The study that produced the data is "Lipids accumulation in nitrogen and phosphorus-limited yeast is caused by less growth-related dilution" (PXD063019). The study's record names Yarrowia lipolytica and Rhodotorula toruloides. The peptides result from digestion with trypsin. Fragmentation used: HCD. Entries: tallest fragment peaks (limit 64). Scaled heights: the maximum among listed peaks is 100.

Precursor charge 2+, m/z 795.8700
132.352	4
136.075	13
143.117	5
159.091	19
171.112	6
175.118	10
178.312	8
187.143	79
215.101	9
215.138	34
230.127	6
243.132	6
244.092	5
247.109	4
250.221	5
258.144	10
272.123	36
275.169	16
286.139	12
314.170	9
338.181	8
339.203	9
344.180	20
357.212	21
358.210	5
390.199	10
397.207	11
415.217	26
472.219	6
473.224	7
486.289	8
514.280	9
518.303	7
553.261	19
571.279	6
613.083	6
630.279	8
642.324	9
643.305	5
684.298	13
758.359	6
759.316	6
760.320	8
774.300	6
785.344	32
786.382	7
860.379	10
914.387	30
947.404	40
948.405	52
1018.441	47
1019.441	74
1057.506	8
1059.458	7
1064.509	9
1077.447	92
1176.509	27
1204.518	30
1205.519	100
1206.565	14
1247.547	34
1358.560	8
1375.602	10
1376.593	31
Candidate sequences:
1. TLEAVYETMYDQK: 0.99
PTMs: none
Elemental formula: C70H107N15O25S
Theoretical neutral mass: 1589.7283 Da
Precursor error: -1.8 ppm
Matched intensity: 45%
Cleavages seen: 10 of 12
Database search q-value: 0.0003
Neutral mass: 1589.725 Da
Annotation: 275.169 (y2); 390.199 (y3); 553.261 (y4); 684.298 (y5); 785.344 (y6); 914.387 (y7); 1077.447 (y8); 1176.509 (y9); 1247.547 (y10); 1376.593 (y11); 215.138 (b2); 344.180 (b3); 415.217 (b4); 514.280 (b5); 258.144 (y2-NH3); 397.207 (b4-H2O); 187.143 (a2); 486.289 (a5); 143.117 (int AV-CO); 171.112 (int AV); 243.132 (int LE); 244.092 (int DQ); 314.170 (int LEA); 136.075 (Imm-Y)